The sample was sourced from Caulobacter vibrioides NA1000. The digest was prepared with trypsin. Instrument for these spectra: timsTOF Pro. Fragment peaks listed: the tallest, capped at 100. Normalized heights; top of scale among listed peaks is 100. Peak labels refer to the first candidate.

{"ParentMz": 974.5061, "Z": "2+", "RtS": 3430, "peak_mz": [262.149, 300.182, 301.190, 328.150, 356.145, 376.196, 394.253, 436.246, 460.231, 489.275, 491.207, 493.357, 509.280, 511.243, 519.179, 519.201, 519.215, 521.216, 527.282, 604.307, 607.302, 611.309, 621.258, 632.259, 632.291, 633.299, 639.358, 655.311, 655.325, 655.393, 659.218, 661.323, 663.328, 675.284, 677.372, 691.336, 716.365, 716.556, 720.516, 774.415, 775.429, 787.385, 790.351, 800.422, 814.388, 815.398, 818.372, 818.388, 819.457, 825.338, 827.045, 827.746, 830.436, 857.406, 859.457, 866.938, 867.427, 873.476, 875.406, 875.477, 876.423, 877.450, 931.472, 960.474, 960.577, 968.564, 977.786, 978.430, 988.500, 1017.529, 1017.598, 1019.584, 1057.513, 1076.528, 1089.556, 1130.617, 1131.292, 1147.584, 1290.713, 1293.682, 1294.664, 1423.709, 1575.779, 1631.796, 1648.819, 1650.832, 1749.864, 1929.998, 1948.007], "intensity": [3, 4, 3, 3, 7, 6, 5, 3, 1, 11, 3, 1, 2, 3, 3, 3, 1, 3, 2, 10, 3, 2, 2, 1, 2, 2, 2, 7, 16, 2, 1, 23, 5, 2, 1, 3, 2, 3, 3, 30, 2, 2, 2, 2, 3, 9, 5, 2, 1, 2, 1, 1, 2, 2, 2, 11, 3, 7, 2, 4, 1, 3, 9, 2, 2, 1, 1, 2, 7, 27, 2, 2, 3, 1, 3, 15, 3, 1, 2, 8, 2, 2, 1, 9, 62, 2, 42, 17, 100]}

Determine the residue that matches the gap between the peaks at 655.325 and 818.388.
Gap: 163.063 | Match: tyrosine (Y) | Residue mass: 163.063

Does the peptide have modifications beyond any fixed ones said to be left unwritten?
No modification to report.

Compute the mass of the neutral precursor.
A neutral mass of 1946.998 Da follows from (m/z − 1.00728) × 2.

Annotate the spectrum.
| m/z | ion |
|---|---|
| 1948.007 | p |
| 1648.819 | y15 |
| 1749.864 | y16 |
| 774.415 | y7 |
| 1017.529 | y10 |
| 661.323 | y6 |
| 655.325 | b6 |
| 1130.617 | y11 |
| 866.938 | y16-NH3++ |
| 489.275 | y4 |
| 604.307 | y5 |
| 1631.796 | y15-NH3 |
| 931.472 | b8 |
| 1293.682 | y12 |
| 356.145 | int(PEE) |
| 873.476 | y8 |
| 988.500 | b9 |
| 376.196 | y3 |
| 262.149 | y2 |
| 328.150 | int(TPE) |
| 1057.513 | b10-H2O |
| 509.280 | y10++ |
| 632.291 | int(PEEYL) |
| 818.388 | b7 |

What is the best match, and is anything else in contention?
VVTPEEYLGSVIGDLNSR
How sure: secure